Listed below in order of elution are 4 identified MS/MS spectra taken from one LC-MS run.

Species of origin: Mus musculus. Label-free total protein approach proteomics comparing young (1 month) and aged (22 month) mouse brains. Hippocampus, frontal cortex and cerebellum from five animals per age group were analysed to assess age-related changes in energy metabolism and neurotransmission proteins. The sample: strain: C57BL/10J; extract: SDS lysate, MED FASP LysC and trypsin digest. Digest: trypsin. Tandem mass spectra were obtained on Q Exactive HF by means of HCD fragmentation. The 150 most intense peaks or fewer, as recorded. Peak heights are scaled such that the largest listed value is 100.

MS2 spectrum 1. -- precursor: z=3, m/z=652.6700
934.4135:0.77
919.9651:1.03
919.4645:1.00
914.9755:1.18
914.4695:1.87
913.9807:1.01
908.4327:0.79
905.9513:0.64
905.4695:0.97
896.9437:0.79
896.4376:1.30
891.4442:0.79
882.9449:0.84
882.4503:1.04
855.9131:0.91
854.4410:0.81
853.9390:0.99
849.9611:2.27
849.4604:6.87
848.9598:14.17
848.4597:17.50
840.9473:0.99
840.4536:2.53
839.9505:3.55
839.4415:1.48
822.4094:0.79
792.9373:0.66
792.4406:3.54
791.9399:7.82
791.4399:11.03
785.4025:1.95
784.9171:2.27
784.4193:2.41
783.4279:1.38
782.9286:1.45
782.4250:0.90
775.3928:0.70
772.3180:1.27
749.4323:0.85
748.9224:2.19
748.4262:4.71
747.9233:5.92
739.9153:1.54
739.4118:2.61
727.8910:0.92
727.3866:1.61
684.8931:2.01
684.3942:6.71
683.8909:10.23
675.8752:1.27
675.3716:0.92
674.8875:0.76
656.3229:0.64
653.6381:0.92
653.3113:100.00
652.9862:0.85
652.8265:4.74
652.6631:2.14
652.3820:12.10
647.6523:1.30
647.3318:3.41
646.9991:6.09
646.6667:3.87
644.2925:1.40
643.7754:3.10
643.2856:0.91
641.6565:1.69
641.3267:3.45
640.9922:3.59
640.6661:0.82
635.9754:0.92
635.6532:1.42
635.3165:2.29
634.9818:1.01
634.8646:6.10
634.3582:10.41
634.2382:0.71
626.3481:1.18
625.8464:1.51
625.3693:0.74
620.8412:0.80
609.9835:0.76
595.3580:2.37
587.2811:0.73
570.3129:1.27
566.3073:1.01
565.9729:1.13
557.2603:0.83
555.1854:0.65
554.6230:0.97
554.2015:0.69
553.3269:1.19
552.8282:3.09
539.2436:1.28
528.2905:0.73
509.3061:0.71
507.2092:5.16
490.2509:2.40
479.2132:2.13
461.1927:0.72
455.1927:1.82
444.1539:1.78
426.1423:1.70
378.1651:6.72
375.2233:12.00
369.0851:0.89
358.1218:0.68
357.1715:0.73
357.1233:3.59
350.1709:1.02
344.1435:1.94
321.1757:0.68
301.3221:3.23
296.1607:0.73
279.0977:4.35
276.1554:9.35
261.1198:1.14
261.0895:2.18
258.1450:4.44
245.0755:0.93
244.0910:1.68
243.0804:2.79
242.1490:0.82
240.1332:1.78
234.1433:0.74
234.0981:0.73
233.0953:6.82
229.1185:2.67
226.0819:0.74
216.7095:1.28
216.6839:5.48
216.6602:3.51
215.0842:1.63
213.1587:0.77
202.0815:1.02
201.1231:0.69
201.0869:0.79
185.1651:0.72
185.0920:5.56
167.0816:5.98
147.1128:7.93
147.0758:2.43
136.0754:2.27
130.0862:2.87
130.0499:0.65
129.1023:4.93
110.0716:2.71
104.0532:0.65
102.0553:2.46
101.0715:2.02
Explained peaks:
imm. Q	101.0715
a1	102.0553
imm. M	104.0532
y1-H2O	129.1023
y1-NH3	130.0862
imm. Y	136.0754
y1	147.1128
internal-TV	201.1231
internal-NS	202.0815
a2	233.0953
a2 iso1	234.0981
internal-GTV-H2O	240.1332
b2-H2O	243.0804
internal-GTV	258.1450
b2	261.0895
internal-VYS	350.1709
b3-H2O	357.1233
b4-H2O	444.1539
y9++	509.3061
b9-H2O++	539.2436
y10++	552.8282
y10++ iso1	553.3269
y15+++	565.9729
y15+++ iso1	566.3073
y11-NH3++	625.8464
y11-NH3++ iso1	626.3481
y11++	634.3582
y11++ iso1	634.8646
parent-H2O+++	646.6667
parent-NH3+++	646.9991
parent-NH3+++ iso1	647.3318
y12-H2O++	674.8875
y12++	683.8909
y12++ iso1	684.3942
y12++ iso2	684.8931
y13-NH3++	739.4118
y13-NH3++ iso1	739.9153
y13++	747.9233
y13++ iso1	748.4262
y13++ iso2	748.9224
y14-NH3++	782.9286
y14-NH3++ iso1	783.4279
y14++	791.4399
y14++ iso1	791.9399
y14++ iso2	792.4406
y14++ iso3	792.9373
y15-NH3++	839.9505
y15-NH3++ iso1	840.4536
y15++	848.4597
y15++ iso1	848.9598
y15++ iso2	849.4604
y15++ iso3	849.9611
b15++	855.9131
b16-H2O++	896.4376
b16-H2O++ iso1	896.9437
y16-NH3++	905.4695
y16++	913.9807
Proposed peptide: EMNSQVYSRLTSRGTVK (99%)

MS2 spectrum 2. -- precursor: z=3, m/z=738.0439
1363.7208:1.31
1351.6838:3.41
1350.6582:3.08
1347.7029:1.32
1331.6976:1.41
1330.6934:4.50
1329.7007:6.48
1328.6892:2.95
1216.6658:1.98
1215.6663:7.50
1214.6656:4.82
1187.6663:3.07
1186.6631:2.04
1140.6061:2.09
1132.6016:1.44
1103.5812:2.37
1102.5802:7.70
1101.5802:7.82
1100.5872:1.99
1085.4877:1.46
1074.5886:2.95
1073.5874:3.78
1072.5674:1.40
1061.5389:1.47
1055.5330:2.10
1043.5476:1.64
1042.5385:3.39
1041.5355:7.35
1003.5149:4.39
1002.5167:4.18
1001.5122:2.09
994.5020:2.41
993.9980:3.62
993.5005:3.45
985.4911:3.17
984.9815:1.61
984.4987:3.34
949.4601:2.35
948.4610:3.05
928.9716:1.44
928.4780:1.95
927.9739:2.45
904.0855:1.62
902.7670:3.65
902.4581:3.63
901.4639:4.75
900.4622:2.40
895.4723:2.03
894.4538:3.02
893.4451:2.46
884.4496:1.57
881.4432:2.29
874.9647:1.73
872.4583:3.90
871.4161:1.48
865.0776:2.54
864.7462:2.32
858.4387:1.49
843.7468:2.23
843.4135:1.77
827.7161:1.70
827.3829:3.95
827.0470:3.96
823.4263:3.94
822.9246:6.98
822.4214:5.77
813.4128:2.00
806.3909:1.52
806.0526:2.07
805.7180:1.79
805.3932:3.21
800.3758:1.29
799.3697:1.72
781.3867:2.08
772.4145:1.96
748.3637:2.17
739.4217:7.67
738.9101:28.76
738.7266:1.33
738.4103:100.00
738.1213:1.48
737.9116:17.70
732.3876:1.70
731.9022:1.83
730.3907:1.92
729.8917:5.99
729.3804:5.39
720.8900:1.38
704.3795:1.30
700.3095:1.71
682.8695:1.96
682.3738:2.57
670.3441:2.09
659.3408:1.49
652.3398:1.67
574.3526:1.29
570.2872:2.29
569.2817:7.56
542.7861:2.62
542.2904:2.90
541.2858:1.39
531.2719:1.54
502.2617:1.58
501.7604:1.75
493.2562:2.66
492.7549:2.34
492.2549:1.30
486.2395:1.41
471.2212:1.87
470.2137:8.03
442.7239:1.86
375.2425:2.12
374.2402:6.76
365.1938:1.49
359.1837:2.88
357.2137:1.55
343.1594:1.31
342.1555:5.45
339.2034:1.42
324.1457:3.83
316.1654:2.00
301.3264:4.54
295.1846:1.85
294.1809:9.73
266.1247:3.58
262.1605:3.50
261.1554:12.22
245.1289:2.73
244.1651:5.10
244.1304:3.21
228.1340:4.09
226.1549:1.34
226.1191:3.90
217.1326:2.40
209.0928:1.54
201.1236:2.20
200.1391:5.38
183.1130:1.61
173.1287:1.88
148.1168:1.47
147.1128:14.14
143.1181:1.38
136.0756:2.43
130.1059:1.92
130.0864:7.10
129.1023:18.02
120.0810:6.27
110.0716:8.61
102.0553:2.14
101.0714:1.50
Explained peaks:
imm. Q	101.0714
imm. E	102.0553
imm. H	110.0716
imm. F	120.0810
y1-H2O	129.1023
y1-NH3	130.0864
y1-H2O iso1	130.1059
y1	147.1128
y1 iso1	148.1168
y2	294.1809
y2 iso1	295.1846
internal-PFA	316.1654
b3-H2O	324.1457
b3	342.1555
b3 iso1	343.1594
internal-HQV	365.1938
b8++	442.7239
b4	470.2137
b4 iso1	471.2212
b9++	486.2395
a5	541.2858
b5	569.2817
b5 iso1	570.2872
y5	652.3398
y6	781.3867
y14++	822.4214
y14++ iso1	822.9246
y14++ iso2	823.4263
y8	1041.5355
y8 iso1	1042.5385
y8 iso2	1043.5476
y9	1140.6061
y11	1328.6892
Proposed peptide: GFHQVPFASTVFIERSDFK (99%)
Another precursor seems to contribute: GRLVECLETVLNK (2+), giving y2 261.1554, y3 374.2402, y5 574.3526, b8 900.4622, b9 1001.5122

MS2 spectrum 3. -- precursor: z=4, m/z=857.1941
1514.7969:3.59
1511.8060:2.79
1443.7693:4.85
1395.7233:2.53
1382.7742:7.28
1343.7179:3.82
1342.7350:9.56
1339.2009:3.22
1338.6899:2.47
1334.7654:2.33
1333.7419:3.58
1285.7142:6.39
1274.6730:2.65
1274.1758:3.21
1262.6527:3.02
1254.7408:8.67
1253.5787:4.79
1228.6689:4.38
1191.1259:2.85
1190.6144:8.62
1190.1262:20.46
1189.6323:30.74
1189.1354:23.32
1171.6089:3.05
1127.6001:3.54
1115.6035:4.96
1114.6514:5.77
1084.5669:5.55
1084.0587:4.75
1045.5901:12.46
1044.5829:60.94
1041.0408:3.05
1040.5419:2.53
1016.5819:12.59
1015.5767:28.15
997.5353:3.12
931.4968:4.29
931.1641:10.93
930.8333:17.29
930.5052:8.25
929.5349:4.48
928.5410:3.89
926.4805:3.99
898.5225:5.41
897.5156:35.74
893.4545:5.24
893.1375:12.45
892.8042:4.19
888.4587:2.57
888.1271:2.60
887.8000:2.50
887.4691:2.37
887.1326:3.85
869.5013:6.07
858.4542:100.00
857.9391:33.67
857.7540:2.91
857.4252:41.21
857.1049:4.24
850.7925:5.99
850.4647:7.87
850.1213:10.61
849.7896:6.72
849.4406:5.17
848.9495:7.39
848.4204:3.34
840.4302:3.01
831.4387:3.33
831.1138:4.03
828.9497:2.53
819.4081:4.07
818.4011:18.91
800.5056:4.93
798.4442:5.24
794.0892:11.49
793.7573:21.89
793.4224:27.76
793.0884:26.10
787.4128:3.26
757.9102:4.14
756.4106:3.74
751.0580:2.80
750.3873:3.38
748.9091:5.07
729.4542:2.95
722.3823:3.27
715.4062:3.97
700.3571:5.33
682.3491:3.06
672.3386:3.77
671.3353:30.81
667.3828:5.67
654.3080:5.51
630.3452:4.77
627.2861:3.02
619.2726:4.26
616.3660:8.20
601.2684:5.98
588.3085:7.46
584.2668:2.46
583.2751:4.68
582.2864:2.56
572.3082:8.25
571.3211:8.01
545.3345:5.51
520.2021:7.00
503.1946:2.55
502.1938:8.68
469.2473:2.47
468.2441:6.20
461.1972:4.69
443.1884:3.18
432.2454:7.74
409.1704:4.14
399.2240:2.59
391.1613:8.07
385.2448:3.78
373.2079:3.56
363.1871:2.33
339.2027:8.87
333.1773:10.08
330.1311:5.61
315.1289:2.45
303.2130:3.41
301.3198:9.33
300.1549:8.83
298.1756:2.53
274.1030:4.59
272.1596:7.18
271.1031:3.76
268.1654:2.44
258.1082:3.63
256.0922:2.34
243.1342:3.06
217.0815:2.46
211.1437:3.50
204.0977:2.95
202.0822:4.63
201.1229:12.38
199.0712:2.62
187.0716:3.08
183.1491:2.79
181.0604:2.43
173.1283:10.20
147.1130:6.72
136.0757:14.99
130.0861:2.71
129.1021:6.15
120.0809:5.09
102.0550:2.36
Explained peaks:
a1	102.0550
y1-H2O	129.1021
y1-NH3	130.0861
imm. Y	136.0757
y1	147.1130
b2-H2O	199.0712
b2	217.0815
b3-H2O	256.0922
b3	274.1030
y2	303.2130
b5-H2O	520.2021
b6-H2O	619.2726
y12++	667.3828
y6	715.4062
y21+++	793.0884
y21+++ iso1	793.4224
y21+++ iso2	793.7573
y21+++ iso3	794.0892
y14++	828.9497
y23+++	849.7896
y23+++ iso1	850.1213
y24+++	892.8042
y24+++ iso1	893.1375
y8	929.5349
y25+++	930.5052
y25+++ iso1	930.8333
y25+++ iso2	931.1641
y25+++ iso3	931.4968
y18++	1040.5419
y18++ iso1	1041.0408
y19++	1084.0587
y19++ iso1	1084.5669
y21++	1189.1354
y21++ iso1	1189.6323
y21++ iso2	1190.1262
y23++	1274.1758
y23++ iso1	1274.6730
y12	1333.7419
y24++	1338.6899
y24++ iso1	1339.2009
Proposed peptide: ESGYTVLEGLPLSTQGHHWPHGITIVTPDRK (90%)
Another precursor seems to contribute: SLATGGNVSQALALVGEK (2+), giving b2 201.1229, b3 272.1596, y3 333.1773, b4 373.2079, y4 432.2454, y6 616.3660, b8 700.3571, y7 729.4542, y9 928.5410, y10 1015.5767, y11 1114.6514, y13 1285.7142, y14 1342.7350, y15 1443.7693

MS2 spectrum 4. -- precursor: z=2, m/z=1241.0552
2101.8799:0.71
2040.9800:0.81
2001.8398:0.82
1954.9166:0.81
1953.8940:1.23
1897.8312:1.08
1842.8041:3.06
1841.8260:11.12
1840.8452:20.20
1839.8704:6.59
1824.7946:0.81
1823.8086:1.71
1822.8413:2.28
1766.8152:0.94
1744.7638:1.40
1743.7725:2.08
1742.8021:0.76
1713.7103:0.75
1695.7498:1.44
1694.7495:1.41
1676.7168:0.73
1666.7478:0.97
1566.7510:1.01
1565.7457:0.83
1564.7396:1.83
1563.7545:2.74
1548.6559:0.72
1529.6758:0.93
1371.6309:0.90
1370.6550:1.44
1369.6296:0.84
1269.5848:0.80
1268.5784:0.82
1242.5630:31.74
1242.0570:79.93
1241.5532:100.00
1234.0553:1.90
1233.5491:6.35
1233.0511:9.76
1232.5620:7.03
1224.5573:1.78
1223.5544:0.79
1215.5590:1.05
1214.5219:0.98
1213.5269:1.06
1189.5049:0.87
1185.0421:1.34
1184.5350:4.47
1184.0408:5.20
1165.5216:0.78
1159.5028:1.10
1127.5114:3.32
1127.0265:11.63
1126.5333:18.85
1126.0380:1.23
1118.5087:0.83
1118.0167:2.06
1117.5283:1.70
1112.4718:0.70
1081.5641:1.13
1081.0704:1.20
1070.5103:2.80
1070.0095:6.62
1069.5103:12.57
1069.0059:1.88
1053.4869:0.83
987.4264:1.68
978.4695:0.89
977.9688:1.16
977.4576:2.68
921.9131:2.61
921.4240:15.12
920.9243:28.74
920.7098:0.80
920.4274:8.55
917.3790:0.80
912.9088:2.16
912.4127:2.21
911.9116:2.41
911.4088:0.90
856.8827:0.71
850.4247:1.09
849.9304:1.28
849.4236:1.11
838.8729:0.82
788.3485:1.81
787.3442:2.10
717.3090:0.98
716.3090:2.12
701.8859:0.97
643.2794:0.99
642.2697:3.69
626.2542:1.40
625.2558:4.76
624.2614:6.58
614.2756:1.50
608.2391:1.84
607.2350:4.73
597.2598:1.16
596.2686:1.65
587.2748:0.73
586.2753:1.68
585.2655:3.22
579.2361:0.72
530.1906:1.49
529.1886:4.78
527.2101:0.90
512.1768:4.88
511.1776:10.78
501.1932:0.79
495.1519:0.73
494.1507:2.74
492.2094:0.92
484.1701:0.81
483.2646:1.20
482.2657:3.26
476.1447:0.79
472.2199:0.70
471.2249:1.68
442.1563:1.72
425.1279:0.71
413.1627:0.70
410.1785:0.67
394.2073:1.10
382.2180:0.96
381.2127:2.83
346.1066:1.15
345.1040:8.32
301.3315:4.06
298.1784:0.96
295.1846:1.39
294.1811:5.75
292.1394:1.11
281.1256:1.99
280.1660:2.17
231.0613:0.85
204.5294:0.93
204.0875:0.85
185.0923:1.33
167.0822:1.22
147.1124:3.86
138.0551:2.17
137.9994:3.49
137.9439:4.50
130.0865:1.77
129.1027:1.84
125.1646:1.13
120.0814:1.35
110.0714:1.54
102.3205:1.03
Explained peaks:
imm. F	120.0814
y1-H2O	129.1027
y1-NH3	130.0865
y1	147.1124
b2	231.0613
internal-PSL-H2O	280.1660
y2	294.1811
y2 iso1	295.1846
internal-PSL	298.1784
b3	345.1040
b3 iso1	346.1066
y3	381.2127
y3 iso1	382.2180
b4-NH3	425.1279
b4	442.1563
internal-PPFE	471.2249
y4	482.2657
y4 iso1	483.2646
a5	501.1932
b5-H2O	511.1776
b5-H2O iso1	512.1768
b5	529.1886
b5 iso1	530.1906
y5	585.2655
a6	614.2756
b6-H2O	624.2614
b6-NH3	625.2558
b6-NH3 iso1	626.2542
b6	642.2697
y6	716.3090
y6 iso1	717.3090
y7	787.3442
y7 iso1	788.3485
b15-H2O++	838.8729
y16-H2O++	911.4088
y16-NH3++	911.9116
y16-NH3++ iso1	912.4127
y16-NH3++ iso2	912.9088
y16++	920.4274
y9	987.4264
y19++	1069.0059
b10	1112.4718
y20-NH3++	1117.5283
y20++	1126.0380
b21-NH3++	1159.5028
y11	1213.5269
y11 iso1	1214.5219
parent-NH3++	1232.5620
b11	1268.5784
b11 iso1	1269.5848
y12	1369.6296
b15	1694.7495
b15 iso1	1695.7498
y15	1742.8021
y16-NH3	1822.8413
y16	1839.8704
Proposed peptide: DDNPSLPPFERPEAEAMCTSFK (99%)